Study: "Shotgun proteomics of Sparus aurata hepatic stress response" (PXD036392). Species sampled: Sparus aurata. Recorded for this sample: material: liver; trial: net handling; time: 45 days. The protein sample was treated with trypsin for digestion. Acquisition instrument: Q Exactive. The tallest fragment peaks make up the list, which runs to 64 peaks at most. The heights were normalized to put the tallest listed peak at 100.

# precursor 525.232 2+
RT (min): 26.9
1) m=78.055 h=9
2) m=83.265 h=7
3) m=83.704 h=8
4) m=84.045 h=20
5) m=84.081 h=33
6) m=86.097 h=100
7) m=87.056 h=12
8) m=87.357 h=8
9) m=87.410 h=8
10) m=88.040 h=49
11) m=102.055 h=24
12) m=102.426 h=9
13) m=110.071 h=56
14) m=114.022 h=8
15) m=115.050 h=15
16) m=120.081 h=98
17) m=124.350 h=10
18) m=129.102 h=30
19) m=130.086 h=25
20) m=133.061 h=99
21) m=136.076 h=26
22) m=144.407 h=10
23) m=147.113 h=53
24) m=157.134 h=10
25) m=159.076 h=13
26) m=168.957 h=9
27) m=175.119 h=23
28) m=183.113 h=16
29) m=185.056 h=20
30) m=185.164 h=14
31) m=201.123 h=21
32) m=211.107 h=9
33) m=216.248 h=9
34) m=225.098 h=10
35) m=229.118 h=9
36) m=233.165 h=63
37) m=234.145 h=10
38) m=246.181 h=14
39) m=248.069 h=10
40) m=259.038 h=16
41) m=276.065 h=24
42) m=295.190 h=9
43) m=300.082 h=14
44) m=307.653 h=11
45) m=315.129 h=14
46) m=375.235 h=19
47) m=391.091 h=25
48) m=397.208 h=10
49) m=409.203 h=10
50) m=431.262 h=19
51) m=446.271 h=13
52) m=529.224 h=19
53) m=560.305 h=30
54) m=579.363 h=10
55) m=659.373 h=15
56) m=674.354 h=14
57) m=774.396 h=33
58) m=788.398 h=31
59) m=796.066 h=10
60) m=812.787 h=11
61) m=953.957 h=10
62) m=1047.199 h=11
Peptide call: DC(cam)DVENAVK
ID confidence: secure
PTMs: carbamidomethylation on C2
Elemental formula: C41H68N12O18S
Share of listed intensity explained: 32%
Cleavages seen: 6 of 8
Protein: Aldehyde dehydrogenase 9 family, member A1b (aldh9a1b, A0A671UQF3)
Residues: 294-302
Peak assignments: 147.113 is y1 | 246.181 is y2 | 431.262 is y4 | 560.305 is y5 | 659.373 is y6 | 774.396 is y7 | 276.065 is b2 | 391.091 is b3 | 129.102 is y1-H2O | 130.086 is y1-NH3 | 88.040 is a1 | 248.069 is a2 | 315.129 is int(ENA) | 84.045 is immonium E-H2O | 84.081 is immonium K-NH3 | 87.056 is immonium N | 102.055 is immonium E